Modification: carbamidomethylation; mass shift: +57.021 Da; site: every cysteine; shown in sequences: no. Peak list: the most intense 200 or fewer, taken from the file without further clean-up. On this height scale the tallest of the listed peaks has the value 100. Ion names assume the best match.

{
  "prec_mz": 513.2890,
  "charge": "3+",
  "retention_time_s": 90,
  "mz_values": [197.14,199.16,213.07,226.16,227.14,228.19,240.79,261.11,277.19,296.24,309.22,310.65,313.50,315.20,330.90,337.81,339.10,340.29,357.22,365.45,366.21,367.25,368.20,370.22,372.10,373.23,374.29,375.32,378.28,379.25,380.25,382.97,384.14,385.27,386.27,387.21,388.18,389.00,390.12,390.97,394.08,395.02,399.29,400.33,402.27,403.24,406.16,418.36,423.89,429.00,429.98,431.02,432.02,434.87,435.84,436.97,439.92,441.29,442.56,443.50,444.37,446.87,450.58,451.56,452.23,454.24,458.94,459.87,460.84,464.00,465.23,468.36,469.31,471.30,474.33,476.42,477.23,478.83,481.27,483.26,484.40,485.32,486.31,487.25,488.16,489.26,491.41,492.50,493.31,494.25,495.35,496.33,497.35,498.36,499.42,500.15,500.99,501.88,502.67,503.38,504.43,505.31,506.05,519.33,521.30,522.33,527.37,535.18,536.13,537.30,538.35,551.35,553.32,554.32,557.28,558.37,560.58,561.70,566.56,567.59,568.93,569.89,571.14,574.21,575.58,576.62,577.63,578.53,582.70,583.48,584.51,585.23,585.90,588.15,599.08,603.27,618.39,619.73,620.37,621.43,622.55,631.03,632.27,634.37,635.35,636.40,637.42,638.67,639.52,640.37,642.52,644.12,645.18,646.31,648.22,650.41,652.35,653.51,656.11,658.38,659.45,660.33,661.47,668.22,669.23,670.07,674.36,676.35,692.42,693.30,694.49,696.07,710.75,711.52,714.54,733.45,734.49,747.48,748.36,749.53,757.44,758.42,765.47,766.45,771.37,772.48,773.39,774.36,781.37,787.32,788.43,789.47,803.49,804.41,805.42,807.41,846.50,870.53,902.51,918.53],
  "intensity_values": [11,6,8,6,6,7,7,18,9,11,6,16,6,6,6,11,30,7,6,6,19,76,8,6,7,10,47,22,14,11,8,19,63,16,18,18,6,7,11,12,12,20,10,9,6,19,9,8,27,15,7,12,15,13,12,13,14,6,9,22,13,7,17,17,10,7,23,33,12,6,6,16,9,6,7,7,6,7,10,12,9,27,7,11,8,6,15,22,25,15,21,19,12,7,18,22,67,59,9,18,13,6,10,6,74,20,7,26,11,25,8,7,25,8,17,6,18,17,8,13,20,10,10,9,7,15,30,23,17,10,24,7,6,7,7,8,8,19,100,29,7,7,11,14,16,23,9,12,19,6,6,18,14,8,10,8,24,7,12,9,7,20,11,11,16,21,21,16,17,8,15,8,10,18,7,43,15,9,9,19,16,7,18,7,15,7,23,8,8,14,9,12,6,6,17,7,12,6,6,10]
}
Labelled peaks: y5 (620.37), y6++ (367.25), y4 (521.30), y6 (733.45), y4 13C (522.33), b11++ (639.52), y2 (261.11), b7 (805.42), b8 (918.53), y7 (804.41)
Sequence: MRYVAIALVLM[+15.9949]NK (confidence 0.98)
PTMs: oxidation on M11 | Elemental formula: C69H120N18O17S2 | Monoisotopic mass: 1536.8520 Da | Explained intensity: 13% | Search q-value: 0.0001 | Precursor neutral mass: 1536.845 Da | Order not shown by the fragments: M1-I6, L10-M11, N12-K13

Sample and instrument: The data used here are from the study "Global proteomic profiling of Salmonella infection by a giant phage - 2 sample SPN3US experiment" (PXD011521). Proteins were digested with trypsin. Mass spectrometer: LTQ Orbitrap Velos. Fragment m/z values are accurate only to about 0.5.